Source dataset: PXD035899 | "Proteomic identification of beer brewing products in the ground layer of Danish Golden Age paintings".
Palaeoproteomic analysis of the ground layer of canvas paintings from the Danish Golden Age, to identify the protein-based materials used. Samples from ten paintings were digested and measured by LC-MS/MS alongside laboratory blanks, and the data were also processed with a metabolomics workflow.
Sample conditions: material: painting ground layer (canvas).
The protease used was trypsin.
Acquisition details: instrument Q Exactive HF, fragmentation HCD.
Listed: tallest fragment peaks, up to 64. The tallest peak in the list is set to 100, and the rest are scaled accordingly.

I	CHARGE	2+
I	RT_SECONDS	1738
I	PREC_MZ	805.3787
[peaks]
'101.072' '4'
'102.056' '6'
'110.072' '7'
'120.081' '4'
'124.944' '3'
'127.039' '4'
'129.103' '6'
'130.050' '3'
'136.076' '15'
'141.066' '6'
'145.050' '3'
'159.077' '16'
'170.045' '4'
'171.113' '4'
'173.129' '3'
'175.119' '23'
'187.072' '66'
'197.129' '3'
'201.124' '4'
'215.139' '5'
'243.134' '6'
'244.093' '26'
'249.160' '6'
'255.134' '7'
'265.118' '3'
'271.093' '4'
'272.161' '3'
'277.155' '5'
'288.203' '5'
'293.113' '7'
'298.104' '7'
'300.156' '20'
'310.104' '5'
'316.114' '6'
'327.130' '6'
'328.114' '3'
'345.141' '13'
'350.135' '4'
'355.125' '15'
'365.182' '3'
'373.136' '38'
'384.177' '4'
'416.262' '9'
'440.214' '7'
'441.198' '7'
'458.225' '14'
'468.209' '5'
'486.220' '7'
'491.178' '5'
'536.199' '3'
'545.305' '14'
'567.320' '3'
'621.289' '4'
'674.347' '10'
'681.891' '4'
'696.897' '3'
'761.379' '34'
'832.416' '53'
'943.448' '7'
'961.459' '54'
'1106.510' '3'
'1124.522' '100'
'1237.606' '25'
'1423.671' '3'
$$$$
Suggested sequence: GEGEIYEASEEQIR
Match confidence: confident, 99%
Formula: C67H104N18O28
Explained intensity: 83%
Bonds covered: 12 of 13
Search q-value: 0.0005
Source protein: Cupin type-1 domain-containing protein (CFC21_068117, A0A9R1KPG0)
Location: 223-236
Protein's organism: Triticum aestivum
Ion assignments:
101.072	Imm-Q
102.056	Imm-E
136.076	Imm-Y
159.077	a2
175.119	y1
187.072	b2
215.139	EI-CO internal
243.134	EI internal
244.093	b3
249.160	IY-CO internal
265.118	YE-CO internal
277.155	IY internal
288.203	y2
293.113	YE internal
298.104	EGE-H2O internal
300.156	GEI internal
316.114	EGE internal
345.141	a4
355.125	b4-H2O
373.136	b4
416.262	y3
458.225	a5
468.209	b5-H2O
486.220	b5
545.305	y4
674.347	y5
761.379	y6
832.416	y7
943.448	y8-H2O
961.459	y8
1106.510	y9-H2O
1124.522	y9
1237.606	y10
1423.671	y12